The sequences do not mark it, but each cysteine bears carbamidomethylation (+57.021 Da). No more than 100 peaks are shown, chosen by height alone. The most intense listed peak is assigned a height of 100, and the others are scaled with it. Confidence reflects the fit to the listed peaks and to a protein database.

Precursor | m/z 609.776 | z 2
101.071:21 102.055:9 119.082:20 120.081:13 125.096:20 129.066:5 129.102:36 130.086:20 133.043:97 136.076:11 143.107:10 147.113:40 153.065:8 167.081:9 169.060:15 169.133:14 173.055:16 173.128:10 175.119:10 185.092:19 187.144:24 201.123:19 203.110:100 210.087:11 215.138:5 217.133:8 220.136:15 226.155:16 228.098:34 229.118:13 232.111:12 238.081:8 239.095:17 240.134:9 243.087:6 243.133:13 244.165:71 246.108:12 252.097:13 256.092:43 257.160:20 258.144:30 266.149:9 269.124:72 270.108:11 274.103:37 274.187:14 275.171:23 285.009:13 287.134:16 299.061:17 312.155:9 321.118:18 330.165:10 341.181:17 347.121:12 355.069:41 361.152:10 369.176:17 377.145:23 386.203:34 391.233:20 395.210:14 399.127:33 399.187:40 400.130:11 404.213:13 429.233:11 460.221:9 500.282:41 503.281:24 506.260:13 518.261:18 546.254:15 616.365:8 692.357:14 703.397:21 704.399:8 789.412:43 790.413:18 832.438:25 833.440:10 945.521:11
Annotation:
147.113 → y1
244.165 → y2
391.233 → y3
506.260 → y4
692.357 → y6
789.412 → y7
395.210 → y7++
169.060 → b2
270.108 → b3
129.102 → y1-H2O
130.086 → y1-NH3
226.155 → y2-H2O
386.203 → y7-H2O++
252.097 → b3-H2O
101.071 → immonium Q
120.081 → immonium F
133.043 → immonium C(cam)
790.413 → y7 isotope
Rank 1: (-17.03)-QGTCPSVDFPK
Conf.: near certain
Modified residues: cyclisation to pyroglutamate on the N-terminus; Elemental formula: C53H79N13O18S; Theoretical neutral mass: 1217.5387 Da; Species: Rattus norvegicus; Observed mass: 1217.537 Da; Order taken from the database: Q1-G2, S6-V7

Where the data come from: Species: Rattus norvegicus. Conditions of this sample: method: nanoLC-MS/MS, data-dependent acquisition, label-free. Enzyme: trypsin.